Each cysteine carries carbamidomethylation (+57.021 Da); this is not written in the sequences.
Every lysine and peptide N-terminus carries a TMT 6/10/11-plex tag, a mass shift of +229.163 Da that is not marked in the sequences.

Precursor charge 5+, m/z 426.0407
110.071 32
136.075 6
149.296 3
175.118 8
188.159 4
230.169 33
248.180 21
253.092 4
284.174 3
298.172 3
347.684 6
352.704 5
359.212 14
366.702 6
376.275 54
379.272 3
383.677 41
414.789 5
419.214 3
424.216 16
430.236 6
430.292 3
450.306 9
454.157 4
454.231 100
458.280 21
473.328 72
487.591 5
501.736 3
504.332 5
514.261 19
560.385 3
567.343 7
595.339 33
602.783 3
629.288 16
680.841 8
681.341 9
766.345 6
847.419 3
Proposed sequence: EVHHDIREDVPPPK - 0.99
Modified residues: only the fixed ones | Elemental formula: C89[13C]8H154N24[15N]2O27 | Calculated mass: 2125.1686 Da | Share of listed intensity explained: 72% | Bond coverage: 8 of 13 | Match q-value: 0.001
Ion assignments: y1 = 376.28; y2 = 473.33; b1 = 359.21; b2 = 458.28; b3 = 595.34; b3++ = 298.17; b4++ = 366.70; b5 = 847.42; b5++ = 424.22; b9++ = 680.84; b9+++ = 454.23; a3 = 567.34; int HD = 253.09; int DIRE = 514.26; imm H = 110.07; cleaved tag = 230.17; b9++ iso1 = 681.34

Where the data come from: The study covers Homo sapiens and Mus musculus. Experimental condition: method: TMT isobaric labelling, high pH reversed-phase fractionation, nanoLC-MS/MS DDA; fraction: fraction 7. The peptides come from proteins digested with trypsin. MS2 fragmentation method: HCD.